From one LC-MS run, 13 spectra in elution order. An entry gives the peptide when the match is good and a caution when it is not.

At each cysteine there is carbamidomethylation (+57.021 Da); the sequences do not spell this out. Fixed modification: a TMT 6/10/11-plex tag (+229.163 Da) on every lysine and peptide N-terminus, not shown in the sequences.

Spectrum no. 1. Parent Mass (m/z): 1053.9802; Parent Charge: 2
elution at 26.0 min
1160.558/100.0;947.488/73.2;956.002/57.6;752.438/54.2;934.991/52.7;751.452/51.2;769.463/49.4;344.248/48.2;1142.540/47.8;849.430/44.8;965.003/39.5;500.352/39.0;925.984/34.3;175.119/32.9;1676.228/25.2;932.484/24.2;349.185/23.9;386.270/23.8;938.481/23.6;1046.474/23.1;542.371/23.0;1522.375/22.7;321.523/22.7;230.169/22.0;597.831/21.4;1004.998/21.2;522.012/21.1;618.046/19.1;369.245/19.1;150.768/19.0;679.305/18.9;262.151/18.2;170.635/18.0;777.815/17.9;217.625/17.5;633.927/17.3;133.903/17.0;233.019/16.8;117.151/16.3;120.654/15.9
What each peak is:
* 175.12 = y1
* 230.17 = cleaved tag
* 262.15 = y2
* 349.19 = y3
* 386.27 = b1
* 542.37 = b2
* 679.31 = y7-H2O
* 849.43 = b5-H3PO4
* 1005.00 = p-H3PO4²⁺
* 1046.47 = y11-NH3
* 1142.54 = y12-H2O
* 1160.56 = y12
Sequence: RRS(+79.97)AS(+79.97)PPPATSSSSSSR (30%); RRSAS(+79.97)PPPATSSSS(+79.97)SSR (15%); RRSAS(+79.97)PPPATSSS(+79.97)SSSR (5%); RRS(+79.97)ASPPPATSSSS(+79.97)SSR (5%)
Measured neutral mass: 2105.946 Da

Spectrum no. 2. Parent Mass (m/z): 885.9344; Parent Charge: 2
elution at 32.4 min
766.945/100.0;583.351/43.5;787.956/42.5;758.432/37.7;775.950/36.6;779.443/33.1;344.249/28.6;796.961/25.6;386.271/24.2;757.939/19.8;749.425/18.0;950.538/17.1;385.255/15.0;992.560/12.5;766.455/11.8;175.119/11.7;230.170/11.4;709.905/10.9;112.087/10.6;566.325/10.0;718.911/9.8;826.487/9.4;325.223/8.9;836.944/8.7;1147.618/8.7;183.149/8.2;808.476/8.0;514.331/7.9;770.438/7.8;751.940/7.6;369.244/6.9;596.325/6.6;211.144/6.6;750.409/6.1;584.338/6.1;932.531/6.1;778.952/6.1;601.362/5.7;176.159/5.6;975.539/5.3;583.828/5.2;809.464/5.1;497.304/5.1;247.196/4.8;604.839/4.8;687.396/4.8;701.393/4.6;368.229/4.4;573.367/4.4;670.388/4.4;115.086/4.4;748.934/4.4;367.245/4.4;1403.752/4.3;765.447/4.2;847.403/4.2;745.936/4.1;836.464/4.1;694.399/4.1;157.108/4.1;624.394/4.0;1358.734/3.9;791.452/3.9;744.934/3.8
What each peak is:
* 112.09 = immonium R-NH3
* 157.11 = y1-H2O
* 175.12 = y1
* 230.17 = cleaved tag
* 367.25 = y3-H2O
* 368.23 = y3-NH3
* 385.26 = y3
* 386.27 = b1
* 497.30 = b2-NH3
* 514.33 = b2
* 583.35 = b3-H3PO4
* 624.39 = y5-H2O
* 808.48 = y7-H2O
* 809.46 = y7-NH3
* 826.49 = y7
* 836.94 = p-H3PO4²⁺
* 847.40 = b5-H3PO4
* 992.56 = y9-H3PO4
Sequence: RQS(+79.97)PS(+79.97)PSTRPIR (98%)
Chemical formula: C65[13C]4H122N23[15N]O26P2
Cleavages seen: 5 of 11
Measured neutral mass: 1769.854 Da
Residues whose order the peaks leave open: S3-S5, P6-R9, P10-I11

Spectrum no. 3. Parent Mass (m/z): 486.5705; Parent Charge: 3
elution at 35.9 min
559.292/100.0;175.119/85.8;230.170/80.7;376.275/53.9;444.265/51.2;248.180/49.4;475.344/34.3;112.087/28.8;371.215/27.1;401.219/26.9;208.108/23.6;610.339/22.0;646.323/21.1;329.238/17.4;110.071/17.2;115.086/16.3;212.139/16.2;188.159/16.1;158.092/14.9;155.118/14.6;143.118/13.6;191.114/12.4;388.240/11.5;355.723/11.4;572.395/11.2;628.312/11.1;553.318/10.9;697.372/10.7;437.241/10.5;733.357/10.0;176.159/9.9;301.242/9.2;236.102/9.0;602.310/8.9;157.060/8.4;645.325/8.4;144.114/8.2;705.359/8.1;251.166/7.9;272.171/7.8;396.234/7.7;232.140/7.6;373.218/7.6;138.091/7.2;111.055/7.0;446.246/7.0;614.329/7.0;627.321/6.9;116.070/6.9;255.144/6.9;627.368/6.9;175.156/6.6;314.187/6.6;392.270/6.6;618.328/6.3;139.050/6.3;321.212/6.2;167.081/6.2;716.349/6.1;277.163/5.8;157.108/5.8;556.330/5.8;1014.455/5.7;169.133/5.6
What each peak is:
* 112.09 = immonium R-NH3
* 157.11 = y1-H2O
* 158.09 = y1-NH3
* 175.12 = y1
* 230.17 = cleaved tag
* 251.17 = y4²⁺
* 301.24 = a1
* 314.19 = y6-H3PO4²⁺
* 329.24 = b1
* 371.22 = y3-NH3
* 388.24 = y3
* 401.22 = y8-H3PO4²⁺
* 444.27 = b2
* 559.29 = b3
* 618.33 = a4
* 627.37 = y6-H3PO4
* 628.31 = b4-H2O
* 646.32 = b4
* 705.36 = a5
* 733.36 = b5
Sequence: VDDSSGS(+79.97)IGRR (95%)
Chemical formula: C52[13C]4H98N18[15N]O24P
Cleavages seen: 8 of 10
Measured neutral mass: 1456.690 Da
Residues whose order the peaks leave open: G6-S7, G9-R10

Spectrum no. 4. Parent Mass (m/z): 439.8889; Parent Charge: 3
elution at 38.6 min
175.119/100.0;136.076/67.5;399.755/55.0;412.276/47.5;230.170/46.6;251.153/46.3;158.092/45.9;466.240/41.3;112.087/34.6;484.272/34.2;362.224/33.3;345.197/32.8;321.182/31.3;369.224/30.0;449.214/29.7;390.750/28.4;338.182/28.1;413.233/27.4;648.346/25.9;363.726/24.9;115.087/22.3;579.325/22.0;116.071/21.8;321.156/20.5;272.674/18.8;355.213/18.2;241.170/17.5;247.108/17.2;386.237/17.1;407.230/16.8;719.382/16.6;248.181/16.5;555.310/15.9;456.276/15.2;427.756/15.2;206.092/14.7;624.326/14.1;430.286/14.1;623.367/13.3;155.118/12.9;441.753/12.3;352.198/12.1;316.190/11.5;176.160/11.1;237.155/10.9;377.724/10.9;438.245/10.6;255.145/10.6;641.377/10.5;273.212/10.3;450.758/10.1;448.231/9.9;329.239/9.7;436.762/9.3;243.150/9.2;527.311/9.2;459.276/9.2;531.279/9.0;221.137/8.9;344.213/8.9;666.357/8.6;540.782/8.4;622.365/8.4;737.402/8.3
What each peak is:
* 112.09 = immonium R-NH3
* 136.08 = immonium Y
* 158.09 = y1-NH3
* 175.12 = y1
* 230.17 = cleaved tag
* 251.15 = b2²⁺
* 321.16 = y2-NH3
* 321.18 = b4-H3PO4²⁺
* 338.18 = y2
* 345.20 = b1
* 377.72 = b5-H3PO4²⁺
* 407.23 = p-H3PO4³⁺
* 438.25 = y7-H3PO4²⁺
* 441.75 = b6-H3PO4²⁺
* 448.23 = y3-H2O
* 449.21 = y3-NH3
* 466.24 = y3
* 484.27 = b2-NH3
* 555.31 = b3-NH3
* 579.33 = y4
* 648.35 = y5-H3PO4
* 719.38 = y6-H3PO4
Sequence: DRAS(+79.97)LQYR (98%)
Chemical formula: C50[13C]4H90N16[15N]O19P
Cleavages seen: 6 of 7
Measured neutral mass: 1316.645 Da
Residues whose order the peaks leave open: A3-S4

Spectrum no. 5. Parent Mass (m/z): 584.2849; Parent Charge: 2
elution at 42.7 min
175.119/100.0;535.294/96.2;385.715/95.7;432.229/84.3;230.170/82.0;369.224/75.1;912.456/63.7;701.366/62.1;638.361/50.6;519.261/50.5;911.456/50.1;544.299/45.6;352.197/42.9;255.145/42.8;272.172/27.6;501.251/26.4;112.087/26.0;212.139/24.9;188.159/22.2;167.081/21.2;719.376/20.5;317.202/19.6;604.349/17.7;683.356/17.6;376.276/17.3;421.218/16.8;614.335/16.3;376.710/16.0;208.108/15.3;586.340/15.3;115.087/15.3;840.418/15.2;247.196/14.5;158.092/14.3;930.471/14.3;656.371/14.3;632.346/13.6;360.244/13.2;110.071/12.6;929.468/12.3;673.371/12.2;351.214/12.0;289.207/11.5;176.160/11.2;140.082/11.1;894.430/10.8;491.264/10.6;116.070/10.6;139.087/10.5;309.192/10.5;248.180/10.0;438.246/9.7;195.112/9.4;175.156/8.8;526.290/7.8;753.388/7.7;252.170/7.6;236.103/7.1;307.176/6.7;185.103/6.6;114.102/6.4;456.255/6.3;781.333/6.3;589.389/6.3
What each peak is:
* 112.09 = immonium R-NH3
* 158.09 = y1-NH3
* 175.12 = y1
* 195.11 = internal PP
* 230.17 = cleaved tag
* 255.15 = y2-NH3
* 272.17 = y2
* 289.21 = a1
* 317.20 = b1
* 351.21 = y3-H2O
* 352.20 = y3-NH3
* 369.22 = y3
* 432.23 = b2
* 438.25 = y4-H3PO4
* 491.26 = a3
* 501.25 = b3-H2O
* 519.26 = b3
* 535.29 = p-H3PO4²⁺
* 604.35 = a4
* 614.34 = b4-H2O
* 632.35 = b4
* 638.36 = y6-H3PO4
* 701.37 = b5-H3PO4
* 753.39 = y7-H3PO4
* 781.33 = b5-H2O
Sequence: SDSLS(+79.97)PPR (95%)
Chemical formula: C43[13C]4H80N12[15N]O19P
Cleavages seen: 7 of 7
Measured neutral mass: 1166.555 Da
Residues whose order the peaks leave open: none

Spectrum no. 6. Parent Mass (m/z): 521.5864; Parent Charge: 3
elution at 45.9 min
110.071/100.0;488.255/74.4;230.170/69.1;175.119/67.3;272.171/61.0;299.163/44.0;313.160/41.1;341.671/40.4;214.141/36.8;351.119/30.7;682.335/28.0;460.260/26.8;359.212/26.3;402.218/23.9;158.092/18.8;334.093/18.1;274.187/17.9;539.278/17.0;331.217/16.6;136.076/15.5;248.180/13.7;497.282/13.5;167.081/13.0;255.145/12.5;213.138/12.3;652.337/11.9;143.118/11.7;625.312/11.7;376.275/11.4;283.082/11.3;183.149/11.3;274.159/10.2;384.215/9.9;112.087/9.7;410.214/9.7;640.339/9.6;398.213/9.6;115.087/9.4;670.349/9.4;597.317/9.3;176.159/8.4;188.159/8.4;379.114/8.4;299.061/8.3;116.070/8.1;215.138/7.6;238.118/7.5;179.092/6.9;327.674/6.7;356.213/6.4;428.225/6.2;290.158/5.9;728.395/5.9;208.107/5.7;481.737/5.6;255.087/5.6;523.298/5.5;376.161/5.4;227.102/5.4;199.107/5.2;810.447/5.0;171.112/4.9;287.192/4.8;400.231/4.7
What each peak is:
* 110.07 = immonium H
* 112.09 = immonium R-NH3
* 143.12 = internal GI-CO
* 158.09 = y1-NH3
* 171.11 = internal GI
* 175.12 = y1
* 230.17 = cleaved tag
* 255.15 = y2-NH3
* 272.17 = y2
* 313.16 = b3²⁺
* 331.22 = a1
* 341.67 = b4²⁺
* 359.21 = b1
* 398.21 = b5²⁺
* 428.23 = y4-H3PO4
* 460.26 = a2
* 488.26 = b2
* 597.32 = a3
* 625.31 = b3
* 670.35 = y6-H3PO4
* 682.34 = b4
Sequence: EEHGIELSS(+79.97)PR (80%); EEHGIELS(+79.97)SPR (20%)
Measured neutral mass: 1561.737 Da

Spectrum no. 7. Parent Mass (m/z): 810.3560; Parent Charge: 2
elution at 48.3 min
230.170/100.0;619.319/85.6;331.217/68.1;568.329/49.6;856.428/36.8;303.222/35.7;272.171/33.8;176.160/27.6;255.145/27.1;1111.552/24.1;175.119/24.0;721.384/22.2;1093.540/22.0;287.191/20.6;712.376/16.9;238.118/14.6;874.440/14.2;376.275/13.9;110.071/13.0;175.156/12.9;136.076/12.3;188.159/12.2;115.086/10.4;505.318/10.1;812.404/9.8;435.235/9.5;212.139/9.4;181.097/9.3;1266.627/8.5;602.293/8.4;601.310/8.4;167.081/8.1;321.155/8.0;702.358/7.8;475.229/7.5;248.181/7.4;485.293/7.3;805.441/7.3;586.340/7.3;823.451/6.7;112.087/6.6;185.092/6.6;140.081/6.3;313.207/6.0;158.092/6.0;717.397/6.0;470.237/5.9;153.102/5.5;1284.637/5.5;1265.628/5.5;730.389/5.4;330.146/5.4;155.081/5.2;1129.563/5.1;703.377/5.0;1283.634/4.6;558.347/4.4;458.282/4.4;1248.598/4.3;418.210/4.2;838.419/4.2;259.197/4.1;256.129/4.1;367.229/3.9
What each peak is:
* 112.09 = immonium R-NH3
* 136.08 = immonium Y
* 155.08 = internal PG
* 158.09 = y1-NH3
* 167.08 = internal PS-H2O
* 175.12 = y1
* 185.09 = internal PS
* 230.17 = cleaved tag
* 255.15 = y2-NH3
* 272.17 = y2
* 303.22 = a1
* 331.22 = b1
* 418.21 = y3-NH3
* 435.24 = y3
* 485.29 = b3
* 568.33 = b4-H3PO4
* 601.31 = y5-H2O
* 602.29 = y5-NH3
* 619.32 = y5
* 702.36 = y6-H3PO4
* 856.43 = y8-H3PO4
Sequence: TPGT(+79.97)PGT(+79.97)PSYPR (95%)
Chemical formula: C62[13C]4H105N16[15N]O26P2
Cleavages seen: 6 of 11
Measured neutral mass: 1618.697 Da
Residues whose order the peaks leave open: P2-G3, T4-T7, P8-S9

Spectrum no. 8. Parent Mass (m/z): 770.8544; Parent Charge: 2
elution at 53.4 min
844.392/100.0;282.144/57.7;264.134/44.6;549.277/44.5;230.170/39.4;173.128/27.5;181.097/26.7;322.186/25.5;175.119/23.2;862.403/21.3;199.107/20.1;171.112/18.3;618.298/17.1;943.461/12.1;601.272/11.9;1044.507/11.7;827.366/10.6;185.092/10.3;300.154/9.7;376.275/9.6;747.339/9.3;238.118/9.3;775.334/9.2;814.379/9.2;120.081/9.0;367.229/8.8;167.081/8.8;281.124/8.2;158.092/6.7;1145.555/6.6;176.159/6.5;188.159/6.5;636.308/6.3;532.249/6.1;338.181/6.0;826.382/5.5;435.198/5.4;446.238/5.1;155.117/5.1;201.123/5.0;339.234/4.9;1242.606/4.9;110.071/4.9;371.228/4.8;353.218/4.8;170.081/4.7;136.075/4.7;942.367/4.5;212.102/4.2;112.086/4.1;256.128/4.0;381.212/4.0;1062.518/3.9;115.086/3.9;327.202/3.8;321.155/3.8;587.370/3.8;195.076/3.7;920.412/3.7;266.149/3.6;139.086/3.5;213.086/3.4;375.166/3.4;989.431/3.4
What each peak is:
* 110.07 = immonium H
* 112.09 = immonium R-NH3
* 120.08 = immonium F
* 158.09 = y1-NH3
* 175.12 = y1
* 230.17 = cleaved tag
* 339.23 = a1
* 367.23 = b1
* 747.34 = y6
Sequence: HFIS(+79.97)EDAQER (30%); S(+79.97)AQT(+79.97)FLSEIR (10%)
Measured neutral mass: 1539.694 Da

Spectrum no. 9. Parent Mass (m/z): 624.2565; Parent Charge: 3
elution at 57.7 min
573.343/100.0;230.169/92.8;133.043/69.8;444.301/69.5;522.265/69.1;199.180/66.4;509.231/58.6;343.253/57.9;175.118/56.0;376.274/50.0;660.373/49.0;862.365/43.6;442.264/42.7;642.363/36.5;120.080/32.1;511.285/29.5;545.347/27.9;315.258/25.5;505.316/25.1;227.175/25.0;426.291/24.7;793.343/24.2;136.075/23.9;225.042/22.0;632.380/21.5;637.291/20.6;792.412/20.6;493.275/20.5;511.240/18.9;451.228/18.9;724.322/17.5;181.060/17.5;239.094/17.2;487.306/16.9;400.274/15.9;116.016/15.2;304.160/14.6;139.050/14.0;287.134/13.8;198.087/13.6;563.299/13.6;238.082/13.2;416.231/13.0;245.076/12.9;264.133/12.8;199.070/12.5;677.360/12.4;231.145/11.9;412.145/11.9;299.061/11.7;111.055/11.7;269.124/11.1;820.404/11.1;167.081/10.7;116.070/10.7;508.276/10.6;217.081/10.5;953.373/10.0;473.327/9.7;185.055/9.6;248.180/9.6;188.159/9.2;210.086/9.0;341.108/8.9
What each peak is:
* 120.08 = immonium F
* 133.04 = immonium C(cam)
* 175.12 = y1
* 199.07 = internal ES-H2O
* 217.08 = internal ES
* 230.17 = cleaved tag
* 287.13 = y2-NH3
* 304.16 = y2
* 315.26 = a1
* 343.25 = b1
* 426.29 = b2-H2O
* 444.30 = b2
* 451.23 = y3
* 522.27 = y4
* 545.35 = a3
* 573.34 = b3
* 632.38 = a4
* 637.29 = y5
* 642.36 = b4-H2O
* 660.37 = b4
* 724.32 = y6
* 792.41 = a5
* 793.34 = y7-H3PO4
* 820.40 = b5
* 953.37 = y8-H3PO4
Sequence: LTESCCS(+79.97)SDAFER (95%)
Chemical formula: C69[13C]4H117N19[15N]O31PS2
Cleavages seen: 11 of 12
Measured neutral mass: 1869.748 Da
Residues whose order the peaks leave open: C6-S7

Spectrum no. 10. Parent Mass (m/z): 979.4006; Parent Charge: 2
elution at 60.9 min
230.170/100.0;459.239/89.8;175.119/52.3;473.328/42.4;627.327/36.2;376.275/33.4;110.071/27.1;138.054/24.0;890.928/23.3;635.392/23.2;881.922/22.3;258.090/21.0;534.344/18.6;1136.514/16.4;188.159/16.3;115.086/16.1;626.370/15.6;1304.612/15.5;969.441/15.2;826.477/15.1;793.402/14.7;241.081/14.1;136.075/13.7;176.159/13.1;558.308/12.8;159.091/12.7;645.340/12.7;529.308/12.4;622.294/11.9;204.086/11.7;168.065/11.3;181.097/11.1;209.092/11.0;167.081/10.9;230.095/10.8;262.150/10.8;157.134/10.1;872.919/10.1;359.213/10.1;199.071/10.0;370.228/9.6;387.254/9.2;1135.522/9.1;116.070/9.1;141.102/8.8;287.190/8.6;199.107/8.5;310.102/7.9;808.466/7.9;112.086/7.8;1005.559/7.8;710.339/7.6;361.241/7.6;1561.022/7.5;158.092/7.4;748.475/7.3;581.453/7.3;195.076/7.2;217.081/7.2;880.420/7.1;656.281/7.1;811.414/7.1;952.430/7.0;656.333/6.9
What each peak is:
* 112.09 = immonium R-NH3
* 136.08 = immonium Y
* 158.09 = y1-NH3
* 159.09 = immonium W
* 175.12 = y1
* 230.17 = cleaved tag
* 287.19 = b1
* 459.24 = b3
* 558.31 = b4
* 622.29 = y5
* 627.33 = b5-H3PO4
* 969.44 = y8
* 1135.52 = y10-H3PO4
Sequence: GGDVS(+79.97)PS(+79.97)PYSSSSWR (75%); GGDVSPS(+79.97)PYS(+79.97)SSSWR (10%); GGDVSPS(+79.97)PY(+79.97)SSSSWR (5%)
Measured neutral mass: 1956.787 Da

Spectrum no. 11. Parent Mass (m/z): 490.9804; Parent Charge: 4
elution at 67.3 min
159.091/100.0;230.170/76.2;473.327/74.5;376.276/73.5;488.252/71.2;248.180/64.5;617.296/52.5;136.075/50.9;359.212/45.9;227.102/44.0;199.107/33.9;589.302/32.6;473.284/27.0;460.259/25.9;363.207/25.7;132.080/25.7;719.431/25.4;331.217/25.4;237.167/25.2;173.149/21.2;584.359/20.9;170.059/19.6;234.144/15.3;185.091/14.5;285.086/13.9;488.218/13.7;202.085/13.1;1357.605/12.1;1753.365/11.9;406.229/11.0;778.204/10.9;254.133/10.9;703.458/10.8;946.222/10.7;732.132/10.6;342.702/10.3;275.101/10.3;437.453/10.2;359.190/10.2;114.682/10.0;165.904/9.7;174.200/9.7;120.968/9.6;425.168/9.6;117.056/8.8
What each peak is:
* 136.08 = immonium Y
* 159.09 = immonium W
* 199.11 = internal PE-CO
* 227.10 = internal PE
* 230.17 = cleaved tag
* 237.17 = y2²⁺
* 331.22 = a1
* 359.21 = b1
* 376.28 = y1
* 460.26 = a2
* 473.33 = y2
* 488.25 = b2
* 589.30 = a3
* 617.30 = b3
* 719.43 = y4-H3PO4
Sequence: EEEWDPEYT(+79.97)PK (95%)
Chemical formula: C80[13C]8H128N15[15N]2O31P
Cleavages seen: 5 of 10
Measured neutral mass: 1959.892 Da
Residues whose order the peaks leave open: W4-T9

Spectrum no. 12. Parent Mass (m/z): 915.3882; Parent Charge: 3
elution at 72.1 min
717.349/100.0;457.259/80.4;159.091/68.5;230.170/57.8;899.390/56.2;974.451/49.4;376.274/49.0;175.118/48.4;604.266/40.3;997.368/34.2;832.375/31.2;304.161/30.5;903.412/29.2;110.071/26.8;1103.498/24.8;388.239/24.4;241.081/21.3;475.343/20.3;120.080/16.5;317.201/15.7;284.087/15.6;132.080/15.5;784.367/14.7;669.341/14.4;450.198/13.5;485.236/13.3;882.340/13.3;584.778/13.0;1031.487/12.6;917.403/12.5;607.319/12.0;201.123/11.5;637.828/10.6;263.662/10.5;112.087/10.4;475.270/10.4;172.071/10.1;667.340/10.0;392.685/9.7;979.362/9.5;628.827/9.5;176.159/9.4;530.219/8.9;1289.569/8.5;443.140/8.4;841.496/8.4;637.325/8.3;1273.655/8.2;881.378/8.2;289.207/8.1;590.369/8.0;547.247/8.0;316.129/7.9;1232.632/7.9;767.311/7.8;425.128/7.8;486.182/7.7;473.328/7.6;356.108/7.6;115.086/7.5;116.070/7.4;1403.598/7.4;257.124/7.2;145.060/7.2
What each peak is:
* 112.09 = immonium R-NH3
* 145.06 = internal GS
* 159.09 = immonium W
* 172.07 = internal GN
* 175.12 = y1
* 230.17 = cleaved tag
* 289.21 = a1
* 304.16 = y2
* 316.13 = internal WE
* 317.20 = b1
* 388.24 = b2
* 443.14 = internal PDDD
* 457.26 = b3-H3PO4
* 530.22 = y4-NH3
* 547.25 = y4
* 604.27 = y5
* 669.34 = b5-H3PO4
* 717.35 = y6
* 767.31 = b5
* 784.37 = b6-H3PO4
* 832.38 = y7
* 882.34 = b6
* 899.39 = b7-H3PO4
* 903.41 = y8
* 974.45 = y9
* 979.36 = b7-H2O
* 997.37 = b7
* 1103.50 = y10
* 1289.57 = y11
Sequence: SAS(+79.97)PDDDLGSSNWEAADLGNEER (99%)
Chemical formula: C106[13C]4H168N30[15N]O49P
Cleavages seen: 15 of 22
Measured neutral mass: 2743.143 Da
Residues whose order the peaks leave open: S3-D5, L8-N12, N20-E21

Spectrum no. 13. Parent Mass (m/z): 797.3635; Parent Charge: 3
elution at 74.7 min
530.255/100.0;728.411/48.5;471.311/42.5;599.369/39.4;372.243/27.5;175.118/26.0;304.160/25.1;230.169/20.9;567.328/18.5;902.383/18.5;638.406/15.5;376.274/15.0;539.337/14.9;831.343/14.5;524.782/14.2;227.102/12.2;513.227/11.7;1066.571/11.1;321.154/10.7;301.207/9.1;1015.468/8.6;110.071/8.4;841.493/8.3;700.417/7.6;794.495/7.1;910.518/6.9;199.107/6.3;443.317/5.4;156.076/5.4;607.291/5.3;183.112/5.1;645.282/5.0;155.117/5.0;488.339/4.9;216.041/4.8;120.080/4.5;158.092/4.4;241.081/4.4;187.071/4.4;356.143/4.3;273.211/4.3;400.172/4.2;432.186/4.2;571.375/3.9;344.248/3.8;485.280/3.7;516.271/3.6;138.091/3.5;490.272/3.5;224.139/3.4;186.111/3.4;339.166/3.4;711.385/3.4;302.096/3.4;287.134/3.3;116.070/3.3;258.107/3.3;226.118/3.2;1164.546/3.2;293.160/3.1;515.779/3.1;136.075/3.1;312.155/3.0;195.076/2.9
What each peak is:
* 158.09 = y1-NH3
* 175.12 = y1
* 187.07 = internal GE
* 199.11 = internal PE-CO
* 227.10 = internal PE
* 230.17 = cleaved tag
* 258.11 = internal QE
* 273.21 = a1
* 287.13 = y2-NH3
* 301.21 = b1
* 302.10 = internal GED
* 304.16 = y2
* 344.25 = a2
* 356.14 = internal PEE
* 372.24 = b2
* 443.32 = a3
* 471.31 = b3
* 513.23 = y4-NH3
* 530.26 = y4
* 571.38 = a4
* 599.37 = b4
* 645.28 = y5
* 700.42 = a5
* 711.39 = b5-NH3
* 728.41 = b5
* 831.34 = y7
* 841.49 = b6
* 902.38 = y8
* 910.52 = b7-H3PO4
* 1015.47 = y9
* 1164.55 = b9-H3PO4
Sequence: AAVQELS(+79.97)SS(+79.97)ILAGEDPEER (40%); AAVQELS(+79.97)S(+79.97)SILAGEDPEER (35%); AAVQELSS(+79.97)S(+79.97)ILAGEDPEER (20%)
Measured neutral mass: 2389.069 Da

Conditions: Derived from Homo sapiens. Experimental condition: strain: KKU-100; material: biliary tract cancer cells; extract: IMAC phosphopeptide enrichment. For digestion, trypsin was used. Instrument used: Q Exactive.